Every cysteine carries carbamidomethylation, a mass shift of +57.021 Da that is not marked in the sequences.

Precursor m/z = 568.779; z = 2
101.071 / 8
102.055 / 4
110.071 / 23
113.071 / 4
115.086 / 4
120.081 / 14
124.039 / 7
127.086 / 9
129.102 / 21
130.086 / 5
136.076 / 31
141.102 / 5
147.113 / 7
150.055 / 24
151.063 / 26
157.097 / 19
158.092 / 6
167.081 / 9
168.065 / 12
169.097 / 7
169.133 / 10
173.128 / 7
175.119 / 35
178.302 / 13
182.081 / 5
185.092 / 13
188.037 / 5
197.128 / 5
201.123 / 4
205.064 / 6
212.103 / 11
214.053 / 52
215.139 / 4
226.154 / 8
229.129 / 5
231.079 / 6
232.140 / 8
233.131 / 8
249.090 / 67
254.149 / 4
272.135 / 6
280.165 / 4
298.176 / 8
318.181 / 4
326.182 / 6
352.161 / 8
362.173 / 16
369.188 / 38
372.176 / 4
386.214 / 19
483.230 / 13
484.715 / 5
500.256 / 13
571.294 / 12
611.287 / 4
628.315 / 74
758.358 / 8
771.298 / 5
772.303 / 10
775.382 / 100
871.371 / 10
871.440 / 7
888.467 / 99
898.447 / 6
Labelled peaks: y1 at 175.119, y3 at 386.214, y4 at 500.256, y5 at 571.294, y6 at 628.315, y7 at 775.382, y8 at 888.467, b2 at 249.090, b3 at 362.173, y1-NH3 at 158.092, y2-NH3 at 272.135, y3-NH3 at 369.188, y4-NH3 at 483.230, y6-NH3 at 611.287, y7-NH3 at 758.358, y8-NH3 at 871.440, b2-CH4SO at 185.092, b2-H2O at 231.079, b3-CH4SO at 298.176, internal NP at 212.103, internal LFG at 318.181, immonium F at 120.081
Candidate: TM[+15.9949]LFGANPNR
Confidence: 99%
Mods: oxidation on M2
Calculated mass: 1135.5444 Da
Matched intensity: 57%
Protein: Uncharacterized protein (O3P69_015884, A0AAW0T7W8)
Protein positions: 214-223
Stretches of unproven order: T1-M2, P8-N9

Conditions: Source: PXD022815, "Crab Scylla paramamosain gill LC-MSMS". The sample comes from Scylla paramamosain. Digested with trypsin. Setup: Orbitrap Fusion Lumos, HCD.